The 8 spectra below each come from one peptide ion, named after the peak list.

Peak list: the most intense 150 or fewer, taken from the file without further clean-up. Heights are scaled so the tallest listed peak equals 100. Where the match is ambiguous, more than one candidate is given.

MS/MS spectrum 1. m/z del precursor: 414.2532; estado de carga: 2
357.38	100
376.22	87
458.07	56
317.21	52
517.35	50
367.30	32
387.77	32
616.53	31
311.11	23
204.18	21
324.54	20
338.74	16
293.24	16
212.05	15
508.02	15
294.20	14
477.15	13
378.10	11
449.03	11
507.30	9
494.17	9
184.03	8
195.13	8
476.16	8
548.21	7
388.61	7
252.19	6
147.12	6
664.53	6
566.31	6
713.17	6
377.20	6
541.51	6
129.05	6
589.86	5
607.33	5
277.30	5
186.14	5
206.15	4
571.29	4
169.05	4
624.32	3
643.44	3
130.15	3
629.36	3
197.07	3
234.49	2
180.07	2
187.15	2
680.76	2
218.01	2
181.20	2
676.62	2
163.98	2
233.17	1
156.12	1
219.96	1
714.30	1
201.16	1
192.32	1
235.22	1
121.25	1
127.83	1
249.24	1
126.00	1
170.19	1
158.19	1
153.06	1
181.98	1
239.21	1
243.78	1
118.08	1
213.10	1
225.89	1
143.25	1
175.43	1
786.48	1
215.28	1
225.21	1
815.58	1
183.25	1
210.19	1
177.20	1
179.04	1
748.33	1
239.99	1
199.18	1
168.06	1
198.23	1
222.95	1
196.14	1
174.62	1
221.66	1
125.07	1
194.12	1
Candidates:
1) NPVTVIGK [98%]
Source protein: Uncharacterized protein YtoI (ytoI, O34921) | Neutral mass: 826.492 Da
Peak identities:
mz,ion
129.05,y1-H2O
147.12,y1
184.03,a2
186.14,y2-H2O
195.13,b2-NH3
204.18,y2
212.05,b2
293.24,b3-H2O
311.11,b3
317.21,y3
357.38,y7 2+
494.17,b5-NH3
517.35,y5
607.33,b6-NH3
616.53,y6
624.32,b6

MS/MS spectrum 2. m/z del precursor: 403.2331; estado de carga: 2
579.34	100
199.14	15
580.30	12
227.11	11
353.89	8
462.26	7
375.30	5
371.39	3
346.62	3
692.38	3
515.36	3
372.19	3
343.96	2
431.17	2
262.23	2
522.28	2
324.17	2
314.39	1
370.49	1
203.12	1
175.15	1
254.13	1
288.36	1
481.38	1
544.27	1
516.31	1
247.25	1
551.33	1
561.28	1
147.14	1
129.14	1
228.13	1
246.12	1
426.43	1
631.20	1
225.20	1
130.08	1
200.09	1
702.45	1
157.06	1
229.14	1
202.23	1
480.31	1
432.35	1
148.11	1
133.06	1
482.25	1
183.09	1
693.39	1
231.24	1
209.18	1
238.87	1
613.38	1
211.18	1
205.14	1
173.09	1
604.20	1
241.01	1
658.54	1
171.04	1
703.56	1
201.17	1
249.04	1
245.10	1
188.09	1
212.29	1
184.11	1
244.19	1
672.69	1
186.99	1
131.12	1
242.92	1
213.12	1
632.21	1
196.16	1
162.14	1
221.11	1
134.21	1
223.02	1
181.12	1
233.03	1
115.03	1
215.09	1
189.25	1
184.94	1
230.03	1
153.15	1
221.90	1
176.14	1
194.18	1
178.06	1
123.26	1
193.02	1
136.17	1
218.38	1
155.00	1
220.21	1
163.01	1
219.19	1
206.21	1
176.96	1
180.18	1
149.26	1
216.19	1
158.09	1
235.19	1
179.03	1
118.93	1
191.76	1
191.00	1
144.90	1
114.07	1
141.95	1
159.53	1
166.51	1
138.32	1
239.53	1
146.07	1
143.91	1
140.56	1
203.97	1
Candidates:
1) LIGM(+15.99)ISR [99%]
Source protein: Uncharacterized protein YtoI (ytoI, O34921) | Neutral mass: 804.452 Da
Peak identities:
mz,ion
199.14,a2
227.11,b2
346.62,y6 2+
375.30,y3
431.17,b4
432.35,b4 13C
579.34,y5
580.30,y5 13C
692.38,y6
693.39,y6 13C

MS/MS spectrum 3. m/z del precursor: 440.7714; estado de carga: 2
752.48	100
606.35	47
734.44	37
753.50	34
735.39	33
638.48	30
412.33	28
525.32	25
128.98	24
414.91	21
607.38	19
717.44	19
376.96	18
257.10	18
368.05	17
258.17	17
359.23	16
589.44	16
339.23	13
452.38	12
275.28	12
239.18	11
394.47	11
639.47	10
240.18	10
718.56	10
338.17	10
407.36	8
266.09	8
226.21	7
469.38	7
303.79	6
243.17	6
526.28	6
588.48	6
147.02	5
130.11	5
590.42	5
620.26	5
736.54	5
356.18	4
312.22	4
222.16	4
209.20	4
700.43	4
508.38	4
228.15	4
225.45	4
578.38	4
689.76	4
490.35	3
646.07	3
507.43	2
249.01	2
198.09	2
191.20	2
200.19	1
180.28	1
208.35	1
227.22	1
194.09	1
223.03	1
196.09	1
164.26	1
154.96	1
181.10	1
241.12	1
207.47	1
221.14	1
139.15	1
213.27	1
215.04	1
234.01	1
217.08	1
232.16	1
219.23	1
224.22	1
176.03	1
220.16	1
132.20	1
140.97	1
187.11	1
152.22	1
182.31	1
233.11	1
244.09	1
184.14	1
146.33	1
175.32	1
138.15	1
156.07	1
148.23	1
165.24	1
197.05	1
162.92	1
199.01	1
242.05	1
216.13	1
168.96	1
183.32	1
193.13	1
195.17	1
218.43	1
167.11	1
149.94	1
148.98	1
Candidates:
1) KNLLHQK [99%]
Source protein: Heme-based aerotactic transducer HemAT (hemAT, O07621) | Neutral mass: 879.528 Da
Peak identities:
mz,ion
147.02,y1
226.21,b2-NH3
243.17,b2
257.10,y2-H2O
275.28,y2
338.17,b3-H2O
339.23,b3-NH3
356.18,b3
376.96,y6 2+
412.33,y3
452.38,b4-NH3
469.38,b4
508.38,y4-NH3
525.32,y4
526.28,y4 13C
578.38,a5
588.48,b5-H2O
589.44,b5-NH3
590.42,b5-NH3 13C
606.35,b5
607.38,b5 13C
638.48,y5
639.47,y5 13C
717.44,b6-NH3
718.56,b6-NH3 13C
734.44,b6
752.48,y6
753.50,y6 13C

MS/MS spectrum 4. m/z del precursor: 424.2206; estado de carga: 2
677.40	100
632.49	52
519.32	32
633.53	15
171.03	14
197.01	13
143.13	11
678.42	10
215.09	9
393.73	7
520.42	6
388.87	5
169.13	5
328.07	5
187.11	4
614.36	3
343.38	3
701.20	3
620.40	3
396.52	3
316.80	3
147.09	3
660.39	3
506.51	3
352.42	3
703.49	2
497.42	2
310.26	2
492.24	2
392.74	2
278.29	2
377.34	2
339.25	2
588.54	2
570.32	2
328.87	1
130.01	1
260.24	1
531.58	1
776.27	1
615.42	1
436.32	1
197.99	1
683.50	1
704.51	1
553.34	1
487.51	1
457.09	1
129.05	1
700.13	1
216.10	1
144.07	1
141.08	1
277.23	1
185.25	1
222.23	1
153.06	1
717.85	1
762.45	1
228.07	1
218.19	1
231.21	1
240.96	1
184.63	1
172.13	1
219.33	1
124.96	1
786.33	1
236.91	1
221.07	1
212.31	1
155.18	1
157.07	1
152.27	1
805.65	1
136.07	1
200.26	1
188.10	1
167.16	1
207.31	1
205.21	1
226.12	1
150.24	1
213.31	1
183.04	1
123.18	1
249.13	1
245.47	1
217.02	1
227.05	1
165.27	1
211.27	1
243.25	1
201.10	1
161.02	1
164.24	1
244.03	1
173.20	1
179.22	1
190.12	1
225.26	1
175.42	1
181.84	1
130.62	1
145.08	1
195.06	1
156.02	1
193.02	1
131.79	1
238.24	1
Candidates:
1) AVGQDVMK [99%]
Source protein: Signal recognition particle protein (ffh, P37105) | Neutral mass: 846.427 Da
Peak identities:
mz,ion
143.13,a2
147.09,y1
171.03,b2
388.87,y7 2+
620.40,y5
660.39,y6-NH3
677.40,y6
678.42,y6 13C
701.20,b7

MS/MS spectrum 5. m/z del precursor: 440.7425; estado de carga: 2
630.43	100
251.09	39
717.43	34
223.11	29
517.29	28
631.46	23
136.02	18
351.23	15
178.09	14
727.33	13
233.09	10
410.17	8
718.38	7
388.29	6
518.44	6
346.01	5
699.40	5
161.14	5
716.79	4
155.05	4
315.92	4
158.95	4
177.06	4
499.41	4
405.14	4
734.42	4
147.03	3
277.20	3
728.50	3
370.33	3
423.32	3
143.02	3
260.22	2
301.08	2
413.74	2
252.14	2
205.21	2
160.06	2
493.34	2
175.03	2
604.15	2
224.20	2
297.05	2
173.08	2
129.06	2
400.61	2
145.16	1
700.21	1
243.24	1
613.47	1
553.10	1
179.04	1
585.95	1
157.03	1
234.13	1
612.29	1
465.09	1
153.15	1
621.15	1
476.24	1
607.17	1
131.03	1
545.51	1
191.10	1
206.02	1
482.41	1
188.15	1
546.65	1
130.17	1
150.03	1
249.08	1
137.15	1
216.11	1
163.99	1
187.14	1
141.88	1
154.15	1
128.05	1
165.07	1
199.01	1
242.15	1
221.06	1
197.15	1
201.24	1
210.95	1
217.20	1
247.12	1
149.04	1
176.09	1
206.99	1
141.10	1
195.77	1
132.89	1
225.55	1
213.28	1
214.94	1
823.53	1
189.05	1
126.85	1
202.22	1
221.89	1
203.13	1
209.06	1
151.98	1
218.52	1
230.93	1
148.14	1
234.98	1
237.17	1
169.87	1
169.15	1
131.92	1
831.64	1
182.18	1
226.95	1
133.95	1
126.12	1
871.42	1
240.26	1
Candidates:
1) YSLEQLK [99%]
Source protein: Uncharacterized protein YddK (yddK, P96648) | Neutral mass: 879.470 Da
Peak identities:
mz,ion
147.03,y1
223.11,a2
233.09,b2-H2O
251.09,b2
260.22,y2
315.92,y5 2+
370.33,y3-H2O
388.29,y3
499.41,y4-H2O
517.29,y4
518.44,y4 13C
630.43,y5
631.46,y5 13C
699.40,y6-H2O
700.21,y6-H2O 13C
717.43,y6
718.38,y6 13C
734.42,b6

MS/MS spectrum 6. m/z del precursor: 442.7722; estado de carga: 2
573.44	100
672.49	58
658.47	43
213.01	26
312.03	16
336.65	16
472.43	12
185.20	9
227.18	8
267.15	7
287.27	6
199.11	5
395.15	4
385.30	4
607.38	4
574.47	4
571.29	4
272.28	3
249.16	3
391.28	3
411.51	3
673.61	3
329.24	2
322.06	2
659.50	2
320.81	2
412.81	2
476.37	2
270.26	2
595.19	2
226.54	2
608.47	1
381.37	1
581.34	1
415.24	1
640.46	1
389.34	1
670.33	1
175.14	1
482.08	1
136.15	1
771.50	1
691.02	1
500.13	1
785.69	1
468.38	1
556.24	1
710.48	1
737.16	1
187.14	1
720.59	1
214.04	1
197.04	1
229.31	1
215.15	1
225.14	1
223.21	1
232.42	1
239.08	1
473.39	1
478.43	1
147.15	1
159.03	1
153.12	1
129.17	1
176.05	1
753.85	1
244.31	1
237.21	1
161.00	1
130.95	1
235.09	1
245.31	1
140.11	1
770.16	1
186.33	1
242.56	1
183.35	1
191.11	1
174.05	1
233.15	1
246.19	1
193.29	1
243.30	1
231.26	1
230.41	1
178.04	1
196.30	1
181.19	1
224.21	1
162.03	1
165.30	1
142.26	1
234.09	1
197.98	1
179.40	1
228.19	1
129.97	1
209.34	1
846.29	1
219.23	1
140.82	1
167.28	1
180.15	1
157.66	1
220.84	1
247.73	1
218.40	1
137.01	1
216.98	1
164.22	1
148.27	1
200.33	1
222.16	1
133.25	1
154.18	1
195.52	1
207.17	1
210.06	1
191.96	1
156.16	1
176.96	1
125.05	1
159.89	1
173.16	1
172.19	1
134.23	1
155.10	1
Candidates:
1) VIVPFGPR [99%]
Source protein: Replication restart protein PriA (priA, P94461) | Neutral mass: 883.530 Da
Peak identities:
mz,ion
185.20,a2
213.01,b2
272.28,y2
287.27,y5 2+
312.03,b3 or y3-NH3
329.24,y3
336.65,y6 2+
391.28,b4-H2O
476.37,y4
573.44,y5
574.47,y5 13C
672.49,y6
673.61,y6 13C

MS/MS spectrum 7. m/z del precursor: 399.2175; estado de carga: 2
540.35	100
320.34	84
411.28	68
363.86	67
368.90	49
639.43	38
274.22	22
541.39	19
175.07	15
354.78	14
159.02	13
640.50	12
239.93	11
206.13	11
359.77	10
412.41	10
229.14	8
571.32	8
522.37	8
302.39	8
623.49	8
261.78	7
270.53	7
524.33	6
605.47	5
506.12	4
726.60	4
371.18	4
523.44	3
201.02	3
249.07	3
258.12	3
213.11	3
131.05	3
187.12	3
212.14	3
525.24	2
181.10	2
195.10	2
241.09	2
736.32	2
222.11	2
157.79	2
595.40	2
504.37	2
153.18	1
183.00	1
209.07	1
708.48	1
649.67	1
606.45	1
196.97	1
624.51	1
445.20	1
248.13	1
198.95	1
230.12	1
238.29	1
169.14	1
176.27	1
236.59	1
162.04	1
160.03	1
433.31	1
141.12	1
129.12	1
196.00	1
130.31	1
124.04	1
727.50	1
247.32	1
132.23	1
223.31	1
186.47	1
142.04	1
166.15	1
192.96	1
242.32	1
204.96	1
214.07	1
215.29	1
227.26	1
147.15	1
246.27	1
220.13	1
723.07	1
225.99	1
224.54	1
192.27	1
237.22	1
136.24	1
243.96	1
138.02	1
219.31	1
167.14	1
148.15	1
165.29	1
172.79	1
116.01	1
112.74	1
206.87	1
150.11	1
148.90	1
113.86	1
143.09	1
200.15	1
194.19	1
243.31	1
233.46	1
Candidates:
1) ASVEHVR [99%]
Source protein: Surfactin synthase subunit 1 (srfAA, P27206) | Neutral mass: 796.420 Da
Peak identities:
mz,ion
131.05,a2
159.02,b2
175.07,y1
258.12,b3
274.22,y2
320.34,y5 2+
354.78,y6-H2O 2+
363.86,y6 2+
411.28,y3
412.41,y3 13C
522.37,y4-H2O
523.44,y4-H2O 13C
524.33,b5
525.24,b5 13C
540.35,y4
541.39,y4 13C
605.47,b6-H2O
606.45,b6-H2O 13C
623.49,b6
624.51,b6 13C
639.43,y5
640.50,y5 13C

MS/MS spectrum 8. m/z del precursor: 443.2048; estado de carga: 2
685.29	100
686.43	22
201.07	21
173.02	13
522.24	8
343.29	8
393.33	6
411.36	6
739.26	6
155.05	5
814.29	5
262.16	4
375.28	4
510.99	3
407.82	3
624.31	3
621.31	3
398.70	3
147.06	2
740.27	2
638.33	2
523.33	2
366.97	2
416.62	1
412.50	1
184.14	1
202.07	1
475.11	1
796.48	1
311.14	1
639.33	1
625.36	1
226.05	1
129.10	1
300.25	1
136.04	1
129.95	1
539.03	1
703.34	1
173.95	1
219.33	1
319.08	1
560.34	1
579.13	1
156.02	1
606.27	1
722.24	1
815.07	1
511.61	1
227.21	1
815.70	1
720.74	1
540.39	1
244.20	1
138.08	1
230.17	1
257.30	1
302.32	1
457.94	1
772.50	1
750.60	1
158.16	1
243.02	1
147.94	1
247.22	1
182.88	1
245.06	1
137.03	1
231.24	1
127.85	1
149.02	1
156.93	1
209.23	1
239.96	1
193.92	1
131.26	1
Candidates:
1) AEYM(+15.99)LDK [99%]
Source protein: Ribonuclease R (rnr, O32231) | Neutral mass: 884.395 Da
Peak identities:
mz,ion
147.06,y1
173.02,a2
201.07,b2
262.16,y2
343.29,y5 2+
375.28,y3
398.70,y6-H2O 2+
407.82,y6 2+
522.24,y4
523.33,y4 13C
624.31,b5
625.36,b5 13C
685.29,y5
686.43,y5 13C
739.26,b6
740.27,b6 13C
814.29,y6

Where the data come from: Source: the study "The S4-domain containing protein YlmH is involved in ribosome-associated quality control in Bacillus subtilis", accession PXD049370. The sample originates from Bacillus subtilis subsp. subtilis str. 168. The sample: strain: 168; material: cells; medium: LB; extract: anti-FLAG affinity pull-down, in-gel tryptic digest. Digestion enzyme: trypsin. Mass spectrometer: Q Exactive Plus. Fragment m/z values are accurate only to about 0.5.